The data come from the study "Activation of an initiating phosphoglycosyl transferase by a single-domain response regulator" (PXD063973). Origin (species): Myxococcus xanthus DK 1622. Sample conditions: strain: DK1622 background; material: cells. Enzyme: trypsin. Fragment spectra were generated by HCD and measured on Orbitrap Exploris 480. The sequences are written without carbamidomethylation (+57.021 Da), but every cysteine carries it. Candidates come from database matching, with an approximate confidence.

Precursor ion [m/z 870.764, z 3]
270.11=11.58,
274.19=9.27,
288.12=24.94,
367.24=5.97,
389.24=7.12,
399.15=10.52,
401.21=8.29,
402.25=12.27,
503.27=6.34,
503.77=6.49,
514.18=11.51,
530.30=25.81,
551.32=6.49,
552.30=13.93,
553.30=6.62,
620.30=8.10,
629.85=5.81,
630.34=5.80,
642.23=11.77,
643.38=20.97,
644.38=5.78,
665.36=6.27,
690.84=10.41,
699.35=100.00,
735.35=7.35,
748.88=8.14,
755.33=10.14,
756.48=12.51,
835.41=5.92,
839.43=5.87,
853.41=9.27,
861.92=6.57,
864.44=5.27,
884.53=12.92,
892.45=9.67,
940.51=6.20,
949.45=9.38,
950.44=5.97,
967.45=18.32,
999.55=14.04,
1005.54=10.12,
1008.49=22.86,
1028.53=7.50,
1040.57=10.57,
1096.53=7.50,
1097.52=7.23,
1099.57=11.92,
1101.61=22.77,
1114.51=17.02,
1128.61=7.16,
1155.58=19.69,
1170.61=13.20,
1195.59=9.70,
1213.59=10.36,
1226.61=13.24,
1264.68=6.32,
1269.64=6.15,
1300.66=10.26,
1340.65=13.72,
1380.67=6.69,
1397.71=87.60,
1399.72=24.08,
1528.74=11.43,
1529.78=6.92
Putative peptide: QFTFIDTGGFVPGDEDQLLQQVR
Match probability: 0.99
PTMs: none; Intensity explained: 58%; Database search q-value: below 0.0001; Neutral mass: 2609.270 Da; Order taken from the database: Q1-T7, G13-D14, V22-R23
Peak labels: 274.19 = y2 +VR | 402.25 = y3 +Q | 530.30 = y4 +Q | 643.38 = y5 +L | 756.48 = y6 +L | 884.53 = y7 +Q | 999.55 = y8 +D | 1128.61 = y9 +E | 1300.66 = y11 +GD | 1397.71 = y12 +P | 699.35 = y12++ | 748.88 = y13++ +V | 853.41 = b7 | 967.45 = b9 +GG | 1114.51 = b10 +F | 1213.59 = b11 +V | 1226.61 = y10-NH3 | 1380.67 = y12-NH3 | 690.84 = y12-NH3++ | 620.30 = b5-NH3 | 835.41 = b7-H2O | 949.45 = b9-H2O | 950.44 = b9-NH3 | 1096.53 = b10-H2O | 1195.59 = b11-H2O | 270.11 = internal PGD | 399.15 = internal PGDE | 514.18 = internal PGDED | 642.23 = internal PGDEDQ